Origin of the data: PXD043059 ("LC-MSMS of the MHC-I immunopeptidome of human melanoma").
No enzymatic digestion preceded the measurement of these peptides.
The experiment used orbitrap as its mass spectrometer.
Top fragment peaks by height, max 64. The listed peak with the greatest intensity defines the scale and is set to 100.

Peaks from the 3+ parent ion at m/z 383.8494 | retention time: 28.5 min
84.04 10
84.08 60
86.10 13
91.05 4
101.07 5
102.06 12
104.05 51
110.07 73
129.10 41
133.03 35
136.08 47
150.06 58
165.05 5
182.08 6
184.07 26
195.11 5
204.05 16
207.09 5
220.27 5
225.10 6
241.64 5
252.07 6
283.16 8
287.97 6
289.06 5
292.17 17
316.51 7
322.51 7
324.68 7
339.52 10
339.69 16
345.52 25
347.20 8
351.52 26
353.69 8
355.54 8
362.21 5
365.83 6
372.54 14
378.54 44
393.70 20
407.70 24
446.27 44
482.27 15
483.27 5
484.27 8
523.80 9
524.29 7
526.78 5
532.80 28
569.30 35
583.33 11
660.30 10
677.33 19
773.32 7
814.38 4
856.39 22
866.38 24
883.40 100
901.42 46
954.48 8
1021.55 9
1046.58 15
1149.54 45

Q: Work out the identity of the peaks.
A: 150.06 (y_1 +M), 292.17 (b_2 +KY), 677.33 (b_5 +QEQ), 814.38 (b_6 +H), 407.70 (b_6²⁺), 901.42 (b_7 +S), 660.30 (b_5-NH3), 883.40 (b_7-H2O), 84.08 (immonium K-NH3), 101.07 (immonium Q), 102.06 (immonium E), 104.05 (immonium M), 110.07 (immonium H), 136.08 (immonium Y)

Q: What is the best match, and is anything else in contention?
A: KYQEQHSVM
Conf.: confident
Alternative assignments: none close

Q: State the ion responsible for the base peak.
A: The peak at m/z 883.40 belongs to b_7-H2O, i.e. the first 7 residues (KYQEQHS), charge 1+ after loss of water.

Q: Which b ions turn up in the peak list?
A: b2, b5, b6 and b7.

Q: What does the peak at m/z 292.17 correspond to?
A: The signal at m/z 292.17 corresponds to b_2, namely the first 2 residues (KY), charge 1+.

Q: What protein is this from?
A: Peroxisomal biogenesis factor 19 (PEX19, P40855), residues 217 to 225.